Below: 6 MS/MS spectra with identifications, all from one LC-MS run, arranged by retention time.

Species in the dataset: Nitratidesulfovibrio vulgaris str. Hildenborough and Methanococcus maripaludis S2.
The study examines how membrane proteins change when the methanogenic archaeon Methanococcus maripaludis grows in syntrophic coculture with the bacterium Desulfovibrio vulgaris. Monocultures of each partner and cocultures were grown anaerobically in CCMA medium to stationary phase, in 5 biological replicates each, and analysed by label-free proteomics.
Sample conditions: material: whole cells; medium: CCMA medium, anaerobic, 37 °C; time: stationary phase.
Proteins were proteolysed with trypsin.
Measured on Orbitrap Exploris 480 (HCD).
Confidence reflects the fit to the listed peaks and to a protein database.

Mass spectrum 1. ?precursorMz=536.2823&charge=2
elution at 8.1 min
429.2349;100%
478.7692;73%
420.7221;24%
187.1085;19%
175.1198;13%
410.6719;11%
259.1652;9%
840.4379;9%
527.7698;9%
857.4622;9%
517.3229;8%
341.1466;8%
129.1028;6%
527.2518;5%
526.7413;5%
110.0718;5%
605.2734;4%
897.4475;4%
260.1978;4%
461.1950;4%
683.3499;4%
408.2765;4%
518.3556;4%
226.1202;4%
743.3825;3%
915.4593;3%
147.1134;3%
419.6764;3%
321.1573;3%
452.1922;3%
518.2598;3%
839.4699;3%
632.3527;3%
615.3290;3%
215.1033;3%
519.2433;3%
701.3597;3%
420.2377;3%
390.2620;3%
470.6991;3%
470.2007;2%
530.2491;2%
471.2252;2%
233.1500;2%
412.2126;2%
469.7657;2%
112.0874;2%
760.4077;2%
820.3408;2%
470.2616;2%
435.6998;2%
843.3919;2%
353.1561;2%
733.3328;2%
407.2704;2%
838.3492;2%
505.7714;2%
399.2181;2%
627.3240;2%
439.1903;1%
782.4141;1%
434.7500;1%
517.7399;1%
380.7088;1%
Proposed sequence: DVPQDSVRR, probability 99%
Calculated mass: 1070.5469 Da
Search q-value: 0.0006
Protein match: Translation initiation factor IF-3 (infC, Q728R6)
Organism: Nitratidesulfovibrio vulgaris
Precursor neutral mass: 1070.550 Da
Matched peaks:
y1: 175.1198
y4: 517.3229
y4 2+: 259.1652
y5: 632.3527
y6: 760.4077
y6 2+: 380.7088
y7: 857.4622
y7 2+: 429.2349
y8 2+: 478.7692
b2: 215.1033
b8: 897.4475
y5-NH3: 615.3290
y6-NH3: 743.3825
y7-NH3: 840.4379
y7-NH3 2+: 420.7221
y8-H2O 2+: 469.7657
a2: 187.1085
precursor-NH3 2+: 527.7698
internal PQ: 226.1202
internal PQD: 341.1466
internal PQDSV: 527.2518
internal PQDSVR: 683.3499
immonium R-NH3: 112.0874

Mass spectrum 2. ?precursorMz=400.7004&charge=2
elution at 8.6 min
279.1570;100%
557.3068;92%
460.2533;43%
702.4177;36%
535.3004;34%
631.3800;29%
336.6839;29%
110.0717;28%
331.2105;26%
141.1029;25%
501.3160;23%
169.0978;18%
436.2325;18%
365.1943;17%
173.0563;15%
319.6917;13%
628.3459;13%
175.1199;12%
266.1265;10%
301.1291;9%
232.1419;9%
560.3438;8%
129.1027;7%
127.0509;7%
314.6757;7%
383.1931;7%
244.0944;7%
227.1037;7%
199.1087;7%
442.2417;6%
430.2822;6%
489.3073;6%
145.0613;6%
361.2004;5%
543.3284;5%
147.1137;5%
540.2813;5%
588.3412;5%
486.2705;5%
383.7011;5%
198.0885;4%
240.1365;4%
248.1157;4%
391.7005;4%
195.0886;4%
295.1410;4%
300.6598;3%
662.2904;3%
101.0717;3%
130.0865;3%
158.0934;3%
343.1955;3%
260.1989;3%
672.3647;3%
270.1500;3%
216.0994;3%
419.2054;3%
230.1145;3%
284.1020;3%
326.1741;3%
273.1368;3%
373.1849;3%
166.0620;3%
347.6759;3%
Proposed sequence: GDAPEVGR, probability 99%
Calculated mass: 799.3824 Da
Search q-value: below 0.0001
Protein match: Chaperone protein DnaK (dnaK, Q72DW8)
Organism: Nitratidesulfovibrio vulgaris
Precursor neutral mass: 799.386 Da
Matched peaks:
y1: 175.1199
y2: 232.1419
y3: 331.2105
y4: 460.2533
y5: 557.3068
y5 2+: 279.1570
y6: 628.3459
y6 2+: 314.6757
b2: 173.0563
b3: 244.0944
y1-NH3: 158.0934
y4-H2O: 442.2417
y5-NH3: 540.2813
y5-H2O 2+: 270.1500
a2: 145.0613
a3: 216.0994
internal AP-CO: 141.1029
internal AP: 169.0978
internal PE-CO: 199.1087
internal PE: 227.1037
internal PEV: 326.1741
internal PEVG: 383.1931
Apparently also in the isolation window: AGHVNFR, charge 2, m/z 400.71; its peaks: b3 266.1265, b4 365.1943, y3 436.2325, y4 535.3004, y5 672.3647

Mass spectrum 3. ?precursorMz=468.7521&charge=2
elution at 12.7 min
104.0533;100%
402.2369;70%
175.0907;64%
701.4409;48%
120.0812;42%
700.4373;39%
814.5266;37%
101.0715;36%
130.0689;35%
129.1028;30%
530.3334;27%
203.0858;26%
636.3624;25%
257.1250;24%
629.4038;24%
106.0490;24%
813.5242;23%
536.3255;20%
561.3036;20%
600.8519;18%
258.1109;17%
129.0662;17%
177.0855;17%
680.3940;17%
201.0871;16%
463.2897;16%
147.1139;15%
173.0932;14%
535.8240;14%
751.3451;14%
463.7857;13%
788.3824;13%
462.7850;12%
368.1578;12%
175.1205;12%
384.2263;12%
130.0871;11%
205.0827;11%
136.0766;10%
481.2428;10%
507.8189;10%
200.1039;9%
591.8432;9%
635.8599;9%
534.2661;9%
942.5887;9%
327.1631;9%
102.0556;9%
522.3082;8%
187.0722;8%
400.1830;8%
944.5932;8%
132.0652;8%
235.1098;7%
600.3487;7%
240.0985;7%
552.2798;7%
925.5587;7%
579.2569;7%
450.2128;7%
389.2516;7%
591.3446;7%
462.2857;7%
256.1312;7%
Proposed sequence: GAQSATFVR, probability 90%
Calculated mass: 935.4825 Da
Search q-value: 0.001
Protein match: Ribosomal-protein-alanine acetyltransferase (rimI, Q72BF8)
Organism: Nitratidesulfovibrio vulgaris
Precursor neutral mass: 935.490 Da
Matched peaks:
y1: 175.1205
y4: 522.3082
b2: 129.0662
b3: 257.1250
b3-NH3: 240.0985
a2: 101.0715
immonium F: 120.0812
Apparently also in the isolation window: MAEGAQLAVKPSAK, charge 3, m/z 467.59; its peaks: y1 147.1139, b2 203.0858, y4 402.2369, y5 530.3334, y7 700.4373, y8 813.5242

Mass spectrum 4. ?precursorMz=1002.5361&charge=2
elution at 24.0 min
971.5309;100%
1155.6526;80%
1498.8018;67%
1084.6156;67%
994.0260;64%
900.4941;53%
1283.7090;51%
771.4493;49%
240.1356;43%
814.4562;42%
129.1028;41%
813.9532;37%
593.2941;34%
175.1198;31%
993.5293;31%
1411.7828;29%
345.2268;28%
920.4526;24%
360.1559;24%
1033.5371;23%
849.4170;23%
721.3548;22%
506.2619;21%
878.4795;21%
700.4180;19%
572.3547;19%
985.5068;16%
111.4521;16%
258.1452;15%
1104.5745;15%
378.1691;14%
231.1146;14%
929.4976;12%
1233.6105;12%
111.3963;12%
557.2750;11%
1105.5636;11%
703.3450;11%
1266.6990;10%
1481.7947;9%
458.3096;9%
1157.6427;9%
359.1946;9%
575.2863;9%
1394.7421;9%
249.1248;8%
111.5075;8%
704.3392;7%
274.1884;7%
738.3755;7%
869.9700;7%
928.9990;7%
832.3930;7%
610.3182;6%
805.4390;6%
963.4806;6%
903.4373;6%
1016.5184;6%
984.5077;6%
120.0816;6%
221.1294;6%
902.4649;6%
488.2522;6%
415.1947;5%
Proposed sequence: FTEKSQQALAEAQNIAVR, probability 99%
Calculated mass: 2003.0436 Da
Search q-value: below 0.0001
Protein match: Chaperone protein ClpB (clpB, Q72AW6)
Organism: Nitratidesulfovibrio vulgaris
Precursor neutral mass: 2003.058 Da
Matched peaks:
y1: 175.1198
y2: 274.1884
y3: 345.2268
y4: 458.3096
y5: 572.3547
y6: 700.4180
y7: 771.4493
y8: 900.4941
y9: 971.5309
y10: 1084.6156
y11: 1155.6526
y12: 1283.7090
y13: 1411.7828
y14: 1498.8018
y15 2+: 813.9532
y16 2+: 878.4795
y17 2+: 928.9990
b2: 249.1248
b3: 378.1691
b4: 506.2619
b5: 593.2941
b6: 721.3548
b7: 849.4170
b8: 920.4526
b9: 1033.5371
b10: 1104.5745
b11: 1233.6105
y13-NH3: 1394.7421
y15-NH3 2+: 805.4390
y16-NH3 2+: 869.9700
b2-H2O: 231.1146
b3-H2O: 360.1559
b4-H2O: 488.2522
b5-H2O: 575.2863
b6-H2O: 703.3450
b7-NH3: 832.3930
b9-NH3: 1016.5184
a2: 221.1294
precursor-H2O 2+: 993.5293
precursor-NH3 2+: 994.0260
internal EK-H2O: 240.1356
internal EK: 258.1452
internal TEK: 359.1946
internal SQQA: 415.1947
immonium F: 120.0816
y15 2+ 13C: 814.4562
y17 2+ 13C: 929.4976

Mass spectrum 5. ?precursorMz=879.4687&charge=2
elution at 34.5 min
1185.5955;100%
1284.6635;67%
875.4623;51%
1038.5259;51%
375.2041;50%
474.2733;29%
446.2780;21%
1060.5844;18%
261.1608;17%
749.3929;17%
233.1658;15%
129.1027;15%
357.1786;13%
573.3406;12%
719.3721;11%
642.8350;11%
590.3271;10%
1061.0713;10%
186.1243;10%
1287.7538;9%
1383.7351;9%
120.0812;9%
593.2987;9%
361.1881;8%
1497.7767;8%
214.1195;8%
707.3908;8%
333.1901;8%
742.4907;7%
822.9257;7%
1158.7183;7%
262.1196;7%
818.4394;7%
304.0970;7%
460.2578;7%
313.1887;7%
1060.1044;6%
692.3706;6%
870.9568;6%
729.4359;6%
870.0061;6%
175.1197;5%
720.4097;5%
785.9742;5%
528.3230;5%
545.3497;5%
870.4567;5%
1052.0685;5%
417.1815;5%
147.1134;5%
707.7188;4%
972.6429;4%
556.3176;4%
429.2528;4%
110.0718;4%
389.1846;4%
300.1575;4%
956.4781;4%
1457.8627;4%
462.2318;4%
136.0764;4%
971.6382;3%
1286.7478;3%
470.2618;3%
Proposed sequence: LFNVVFYGVEKETGR, probability 99%
Calculated mass: 1756.9148 Da
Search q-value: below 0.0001
Protein match: Serine hydroxymethyltransferase (glyA, Q72CT0)
Organism: Nitratidesulfovibrio vulgaris
Precursor neutral mass: 1756.923 Da
Matched peaks:
y1: 175.1197
y3: 333.1901
y4: 462.2318
y5: 590.3271
y6: 719.3721
y7: 818.4394
y8: 875.4623
y9: 1038.5259
y10: 1185.5955
y10 2+: 593.2987
y11: 1284.6635
y11 2+: 642.8350
y12: 1383.7351
y12 2+: 692.3706
y13: 1497.7767
y13 2+: 749.3929
y14 2+: 822.9257
b2: 261.1608
b3: 375.2041
b4: 474.2733
b5: 573.3406
b6: 720.4097
b5-NH3: 556.3176
a2: 233.1658
a4: 446.2780
a5: 545.3497
precursor-H2O 2+: 870.4567
precursor-NH3 2+: 870.9568
internal NV-CO: 186.1243
internal NV: 214.1195
internal FN: 262.1196
internal NVV: 313.1887
internal FNV: 361.1881
internal FNVV: 460.2578
immonium F: 120.0812
immonium Y: 136.0764

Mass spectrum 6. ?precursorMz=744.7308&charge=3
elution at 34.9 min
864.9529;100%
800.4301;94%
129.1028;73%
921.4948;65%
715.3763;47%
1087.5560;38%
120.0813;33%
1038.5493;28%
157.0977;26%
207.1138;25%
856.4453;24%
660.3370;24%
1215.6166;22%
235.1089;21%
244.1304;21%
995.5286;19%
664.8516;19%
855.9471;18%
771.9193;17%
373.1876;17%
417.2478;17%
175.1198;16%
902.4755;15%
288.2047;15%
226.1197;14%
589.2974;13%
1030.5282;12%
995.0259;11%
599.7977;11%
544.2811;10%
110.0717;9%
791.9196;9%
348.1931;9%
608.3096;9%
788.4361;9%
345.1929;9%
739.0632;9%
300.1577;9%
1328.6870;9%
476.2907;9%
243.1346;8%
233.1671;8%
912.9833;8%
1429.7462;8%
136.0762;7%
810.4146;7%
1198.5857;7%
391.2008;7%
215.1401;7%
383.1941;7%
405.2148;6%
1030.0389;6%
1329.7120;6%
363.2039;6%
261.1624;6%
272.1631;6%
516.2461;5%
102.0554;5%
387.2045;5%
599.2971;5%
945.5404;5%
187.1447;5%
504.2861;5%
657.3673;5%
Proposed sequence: GVSFLEGLTLQGQNKAGDELR, probability 99%
Calculated mass: 2231.1546 Da
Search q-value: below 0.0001
Protein match: biotin carboxylase (DVU_2226, Q729X1)
Organism: Nitratidesulfovibrio vulgaris
Precursor neutral mass: 2231.171 Da
Matched peaks:
y1: 175.1198
y2: 288.2047
y3: 417.2478
y5: 589.2974
y6: 660.3370
y7: 788.4361
y8: 902.4755
y9: 1030.5282
y10: 1087.5560
y10 2+: 544.2811
y11: 1215.6166
y11 2+: 608.3096
y12: 1328.6870
y12 2+: 664.8516
y13: 1429.7462
y13 2+: 715.3763
y14 2+: 771.9193
y15 2+: 800.4301
y16 2+: 864.9529
y17 2+: 921.4948
y18 2+: 995.0259
y19 2+: 1038.5493
b2: 157.0977
b3: 244.1304
b4: 391.2008
b5: 504.2861
y11-NH3: 1198.5857
y11-NH3 2+: 599.7977
y15-NH3 2+: 791.9196
y16-H2O 2+: 855.9471
y16-NH3 2+: 856.4453
y17-NH3 2+: 912.9833
y19-NH3 2+: 1030.0389
b3-H2O: 226.1197
b4-H2O: 373.1876
a2: 129.1028
a4: 363.2039
a5: 476.2907
internal LT-CO: 187.1447
internal SF-CO: 207.1138
internal LT: 215.1401
internal FL-CO: 233.1671
internal SF: 235.1089
internal LE: 243.1346
internal FL: 261.1624
internal GLT: 272.1631
internal LEG: 300.1577
internal SFL: 348.1931
immonium E: 102.0554
immonium F: 120.0813
y18 2+ 13C: 995.5286